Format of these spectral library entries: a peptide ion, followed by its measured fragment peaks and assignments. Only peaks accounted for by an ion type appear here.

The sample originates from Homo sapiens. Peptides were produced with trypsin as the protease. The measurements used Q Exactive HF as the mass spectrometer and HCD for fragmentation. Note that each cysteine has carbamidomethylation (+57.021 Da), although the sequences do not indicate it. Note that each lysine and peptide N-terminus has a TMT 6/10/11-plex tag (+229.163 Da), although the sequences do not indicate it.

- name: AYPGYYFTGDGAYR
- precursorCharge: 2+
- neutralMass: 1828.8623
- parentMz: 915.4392
m/z	Relative intensity	ion
230.170	100	intact tag
301.207	57	b1
466.241	47	y4
136.076	45	Imm-Y
273.212	35	a1
464.271	24	b2
175.119	24	y1
436.276	22	a2
1366.606	14	y12
318.145	13	internal-YPG
781.408	11	b5
155.081	10	internal-PG
158.092	10	y1-NH3
321.156	10	y2-NH3
120.081	8	Imm-F
753.414	8	a5
944.471	7	b6
618.345	6	b4
1269.551	5	y11
481.208	5	internal-YPGY
112.087	4	Imm-R-NH3
886.407	4	y8
638.289	4	y6
739.336	3	y7
449.214	3	y4-NH3
$$$$
Reliability: firm